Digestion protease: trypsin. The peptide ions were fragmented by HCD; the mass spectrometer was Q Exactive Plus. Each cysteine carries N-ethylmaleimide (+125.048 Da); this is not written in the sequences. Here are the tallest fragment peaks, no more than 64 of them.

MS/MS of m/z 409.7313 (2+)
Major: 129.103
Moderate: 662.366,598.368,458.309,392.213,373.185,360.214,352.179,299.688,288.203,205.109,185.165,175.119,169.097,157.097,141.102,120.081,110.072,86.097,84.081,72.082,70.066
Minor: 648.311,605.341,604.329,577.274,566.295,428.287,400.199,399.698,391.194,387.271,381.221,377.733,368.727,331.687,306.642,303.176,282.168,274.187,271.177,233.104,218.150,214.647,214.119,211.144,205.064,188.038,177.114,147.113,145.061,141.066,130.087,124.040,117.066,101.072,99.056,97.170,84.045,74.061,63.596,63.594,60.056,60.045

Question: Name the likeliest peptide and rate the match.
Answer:
- GVGM(+15.99)AIVR (high)

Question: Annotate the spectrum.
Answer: a2 = 129.103, Imm-L/I = 86.097, Imm-V = 72.082, b2 = 157.097, y4 = 458.309, y6 = 662.366, y6-CH4SO = 598.368, y1 = 175.119, y6-CH4SO^2+ = 299.688, y2 = 274.187, y3 = 387.271, internal-GM(+15.99) = 205.064, b3 = 214.119, prec-CH4SO^2+ = 377.733, y5^2+ = 303.176, y6^2+ = 331.687, y5 = 605.341, y5-CH4SO^2+ = 271.177, y7^2+ = 381.221

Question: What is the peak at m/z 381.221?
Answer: The ion y7^2+ gives the peak at m/z 381.221; it corresponds to the last 7 residues (VGMAIVR), charge 2+.

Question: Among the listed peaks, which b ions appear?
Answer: b2 and b3.